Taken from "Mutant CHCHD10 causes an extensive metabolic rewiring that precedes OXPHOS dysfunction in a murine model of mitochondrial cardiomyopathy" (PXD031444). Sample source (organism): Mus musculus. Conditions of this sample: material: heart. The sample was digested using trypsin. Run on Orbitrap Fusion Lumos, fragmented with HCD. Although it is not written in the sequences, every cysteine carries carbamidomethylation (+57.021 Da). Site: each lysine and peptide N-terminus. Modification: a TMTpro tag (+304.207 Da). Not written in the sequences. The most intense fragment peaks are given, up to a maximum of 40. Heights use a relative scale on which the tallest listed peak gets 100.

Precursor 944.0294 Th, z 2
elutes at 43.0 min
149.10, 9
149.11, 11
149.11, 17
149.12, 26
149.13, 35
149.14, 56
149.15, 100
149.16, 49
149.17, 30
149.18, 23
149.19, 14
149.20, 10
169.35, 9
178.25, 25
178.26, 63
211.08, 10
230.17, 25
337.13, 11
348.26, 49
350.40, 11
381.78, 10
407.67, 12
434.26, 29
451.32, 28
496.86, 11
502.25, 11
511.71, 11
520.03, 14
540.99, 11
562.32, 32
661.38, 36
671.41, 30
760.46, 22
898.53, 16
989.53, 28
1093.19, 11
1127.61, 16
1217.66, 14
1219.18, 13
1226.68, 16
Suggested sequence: EQVVGGDVQGYK (high)
Modified residues: only the fixed ones | Formula: C71[13C]14H137N17[15N]4O26 | Intensity explained: 26% | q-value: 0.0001 | Neutral mass: 1886.044 Da | Residues whose order the peaks leave open: G5-D7, V8-Q9, G10-Y11
Fragment ions:
  451.32 y1
  671.41 y3
  898.53 y5
  1127.61 y8
  1226.68 y9
  434.26 b1
  562.32 b2
  661.38 b3
  760.46 b4
  989.53 b7